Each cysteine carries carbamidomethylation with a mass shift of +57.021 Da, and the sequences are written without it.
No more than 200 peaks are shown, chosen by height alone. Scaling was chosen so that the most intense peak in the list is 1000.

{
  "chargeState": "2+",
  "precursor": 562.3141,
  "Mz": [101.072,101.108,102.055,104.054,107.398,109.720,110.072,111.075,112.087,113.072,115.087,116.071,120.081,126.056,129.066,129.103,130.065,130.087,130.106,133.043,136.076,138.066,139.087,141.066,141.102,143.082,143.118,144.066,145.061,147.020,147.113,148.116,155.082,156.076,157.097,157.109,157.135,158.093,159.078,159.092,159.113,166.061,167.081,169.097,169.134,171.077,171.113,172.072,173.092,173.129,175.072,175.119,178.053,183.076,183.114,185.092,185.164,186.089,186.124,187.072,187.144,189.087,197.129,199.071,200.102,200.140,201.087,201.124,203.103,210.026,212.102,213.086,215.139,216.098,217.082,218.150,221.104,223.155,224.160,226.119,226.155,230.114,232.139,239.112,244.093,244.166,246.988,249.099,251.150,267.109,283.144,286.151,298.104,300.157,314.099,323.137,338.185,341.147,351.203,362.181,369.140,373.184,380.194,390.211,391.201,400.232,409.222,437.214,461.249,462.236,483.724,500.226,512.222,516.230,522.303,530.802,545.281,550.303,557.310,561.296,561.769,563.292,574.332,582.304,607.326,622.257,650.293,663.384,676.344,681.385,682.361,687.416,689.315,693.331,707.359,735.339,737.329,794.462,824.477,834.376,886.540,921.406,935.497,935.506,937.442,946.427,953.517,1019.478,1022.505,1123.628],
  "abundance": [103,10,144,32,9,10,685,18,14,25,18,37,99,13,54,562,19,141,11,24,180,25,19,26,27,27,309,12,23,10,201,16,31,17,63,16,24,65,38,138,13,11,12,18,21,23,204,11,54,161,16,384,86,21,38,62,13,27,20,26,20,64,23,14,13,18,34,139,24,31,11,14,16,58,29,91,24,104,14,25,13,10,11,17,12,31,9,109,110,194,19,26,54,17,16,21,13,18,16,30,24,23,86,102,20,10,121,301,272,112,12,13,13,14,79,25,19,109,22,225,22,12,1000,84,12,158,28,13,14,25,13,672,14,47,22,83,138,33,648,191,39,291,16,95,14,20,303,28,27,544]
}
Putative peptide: AVEHILASQR, probability 99%
Mods: none; Theoretical neutral mass: 1122.6146 Da; Precursor error: -0.8 ppm; Cleavages seen: 7 of 9; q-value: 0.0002; Protein: Immunodominant antigen (Tb10.6k15.0710, Q38A11); Protein positions: 183-192; Protein's organism: Trypanosoma brucei; Observed mass: 1122.614 Da
Interpreted peaks:
- imm. Q, 101.072
- imm. E, 102.055
- imm. H, 110.072
- imm. H isotope, 111.075
- imm. R-NH3, 112.087
- internal-AS-H2O, 141.066
- a2, 143.118
- y1-H2O, 157.109
- y1-NH3, 158.093
- internal-AS, 159.078
- b2, 171.113
- y1, 175.119
- internal-SQ, 216.098
- internal-HI-CO, 223.155
- internal-HI-CO isotope, 224.160
- internal-EH-CO, 239.112
- internal-EH-H2O, 249.099
- internal-HI, 251.150
- internal-EH, 267.109
- y2-NH3, 286.151
- b3, 300.157
- internal-EHI-H2O, 362.181
- y3-NH3, 373.184
- internal-EHI, 380.194
- y3, 390.211
- a4, 409.222
- b4, 437.214
- y4, 461.249
- a5, 522.303
- b5, 550.303
- y5-NH3, 557.310
- y5, 574.332
- b6, 663.384
- y6, 687.416
- y7, 824.477
- y8-H2O, 935.506
- y8, 953.517
- precursor, 1123.628

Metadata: This one is from Trypanosoma brucei. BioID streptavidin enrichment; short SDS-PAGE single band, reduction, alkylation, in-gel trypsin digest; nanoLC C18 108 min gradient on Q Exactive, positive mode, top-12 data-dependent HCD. The digest was prepared with trypsin. Instrument = Q Exactive. The software merged each recognised isotope cluster into one peak at charge 1.